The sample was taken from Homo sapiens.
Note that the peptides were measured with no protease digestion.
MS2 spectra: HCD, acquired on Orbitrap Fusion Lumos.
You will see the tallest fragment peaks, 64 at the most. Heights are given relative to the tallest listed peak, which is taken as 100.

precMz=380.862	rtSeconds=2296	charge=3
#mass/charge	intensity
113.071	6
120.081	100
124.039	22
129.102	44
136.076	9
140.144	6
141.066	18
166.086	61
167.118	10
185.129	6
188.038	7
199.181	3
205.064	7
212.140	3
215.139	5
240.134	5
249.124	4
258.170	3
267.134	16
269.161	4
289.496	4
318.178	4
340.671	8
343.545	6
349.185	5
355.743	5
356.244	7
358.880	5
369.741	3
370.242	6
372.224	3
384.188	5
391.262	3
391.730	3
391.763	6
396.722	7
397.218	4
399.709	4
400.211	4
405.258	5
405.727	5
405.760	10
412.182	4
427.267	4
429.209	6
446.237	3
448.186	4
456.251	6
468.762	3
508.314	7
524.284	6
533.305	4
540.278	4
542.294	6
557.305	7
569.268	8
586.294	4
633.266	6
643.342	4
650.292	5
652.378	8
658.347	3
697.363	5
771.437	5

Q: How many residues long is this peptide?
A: Residue count: 10.

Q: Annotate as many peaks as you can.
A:
166.086 → y1
267.134 → y2
508.314 → y4
468.762 → y8^2+
205.064 → b2
448.186 → b4
633.266 → b6
249.124 → y2-H2O
141.066 → b2-CH4SO
269.161 → b3-CH4SO
384.188 → b4-CH4SO
569.268 → b6-CH4SO
697.363 → b7-CH4SO
429.209 → b8-NH3^2+
370.242 → internal QKI
427.267 → internal GQKI
120.081 → imm(F)

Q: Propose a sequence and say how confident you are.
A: GM[Oxidation]KDGQKITF
Assignment confidence: 0.99